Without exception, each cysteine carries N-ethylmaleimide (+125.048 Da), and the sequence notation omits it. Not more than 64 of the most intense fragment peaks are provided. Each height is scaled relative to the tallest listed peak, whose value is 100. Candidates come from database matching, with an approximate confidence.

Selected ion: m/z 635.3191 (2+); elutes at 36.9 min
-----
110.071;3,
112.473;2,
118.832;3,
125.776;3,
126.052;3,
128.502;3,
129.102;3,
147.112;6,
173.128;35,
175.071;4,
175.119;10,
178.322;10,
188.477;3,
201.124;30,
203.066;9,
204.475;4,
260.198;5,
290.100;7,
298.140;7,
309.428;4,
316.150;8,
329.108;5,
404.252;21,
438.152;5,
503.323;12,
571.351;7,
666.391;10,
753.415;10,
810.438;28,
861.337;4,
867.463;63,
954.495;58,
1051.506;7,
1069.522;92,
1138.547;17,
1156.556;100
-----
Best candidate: ISDSGGSYVGSIK
Reliability: secure
Modifications: none
Chemical formula: C54H88N14O21
Calculated monoisotopic mass: 1268.6248 Da
Intensity explained: 89%
Measured neutral mass: 1268.624 Da
Order not shown by the fragments: G10-S11
Peak labels: 129.102 (y1-H2O), 147.112 (y1), 173.128 (a2), 175.071 (int(SD-CO)), 201.124 (b2), 203.066 (int(SD)), 260.198 (y2), 290.100 (int(SDS)), 298.140 (b3-H2O), 316.150 (b3), 404.252 (y4), 503.323 (y5), 666.391 (y6), 753.415 (y7), 810.438 (y8), 867.463 (y9), 954.495 (y10), 1051.506 (y11-H2O), 1069.522 (y11), 1138.547 (y12-H2O), 1156.556 (y12)

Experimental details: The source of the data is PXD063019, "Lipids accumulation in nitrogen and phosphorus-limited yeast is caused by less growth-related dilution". Organisms in this study: Yarrowia lipolytica and Rhodotorula toruloides. The study tests whether lipid accumulation in nitrogen- or phosphorus-limited oleaginous yeasts comes from higher lipid biosynthetic flux or from less dilution by growth, using 13C-glucose tracing and quantitative proteomics in Rhodotorula toruloides and Yarrowia lipolytica. These runs are label-free, absolute-quantification proteomics of R. toruloides lysate spiked with the UPS2 standard and fractionated by reverse-phase HPLC. The sample: strain: IFO0880; material: cells; method: label-free data-dependent acquisition, Orbitrap Fusion Lumos. Protease for the digest: trypsin. Precursors were fragmented using HCD.